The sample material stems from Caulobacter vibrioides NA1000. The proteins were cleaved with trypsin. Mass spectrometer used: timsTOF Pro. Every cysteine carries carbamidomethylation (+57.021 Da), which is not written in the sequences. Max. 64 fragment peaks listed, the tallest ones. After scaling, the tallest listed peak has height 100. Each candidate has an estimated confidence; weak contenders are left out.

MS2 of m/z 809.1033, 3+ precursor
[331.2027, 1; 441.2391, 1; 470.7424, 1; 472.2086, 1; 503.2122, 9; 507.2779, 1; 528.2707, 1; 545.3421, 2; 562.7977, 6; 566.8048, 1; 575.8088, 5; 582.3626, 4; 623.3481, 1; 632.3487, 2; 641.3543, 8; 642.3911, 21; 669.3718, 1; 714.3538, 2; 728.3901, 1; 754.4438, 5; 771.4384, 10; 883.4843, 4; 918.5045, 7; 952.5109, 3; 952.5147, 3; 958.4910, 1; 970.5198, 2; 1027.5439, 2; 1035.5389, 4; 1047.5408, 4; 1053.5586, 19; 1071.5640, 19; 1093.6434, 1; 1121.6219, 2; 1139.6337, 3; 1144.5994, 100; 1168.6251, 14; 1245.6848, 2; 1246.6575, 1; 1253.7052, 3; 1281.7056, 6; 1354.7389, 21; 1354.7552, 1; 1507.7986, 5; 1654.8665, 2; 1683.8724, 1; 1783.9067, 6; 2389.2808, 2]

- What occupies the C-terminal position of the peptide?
  Arginine, R.

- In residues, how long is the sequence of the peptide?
  23 residues.

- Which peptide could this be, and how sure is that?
    KTPAALTAESTPLPEFEPLTGVR (99%)

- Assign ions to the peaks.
  331.2027: y3, 503.2122: internal PEFE, 545.3421: y5, 575.8088: b12-H2O 2+, 582.3626: b6, 632.3487: b13-H2O 2+, 641.3543: b13 2+, 642.3911: y6, 728.3901: y13 2+, 754.4438: b8, 771.4384: y7, 883.4843: b9, 918.5045: y8, 952.5109: b10-H2O, 970.5198: b10, 1047.5408: y9, 1053.5586: b11-H2O, 1071.5640: b11, 1144.5994: y10, 1168.6251: b12, 1253.7052: a13, 1281.7056: b13, 1354.7389: y12, 1507.7986: b15, 1654.8665: b16, 1783.9067: b17

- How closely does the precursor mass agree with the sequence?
  Theory gives m/z 809.1040; the error is then -0.8 ppm.

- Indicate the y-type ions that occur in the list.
  y3, y5, y6, y7, y8, y9, y10, y12 and y13.

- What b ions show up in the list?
  b6, b8, b9, b10, b11, b12, b13, b15, b16 and b17.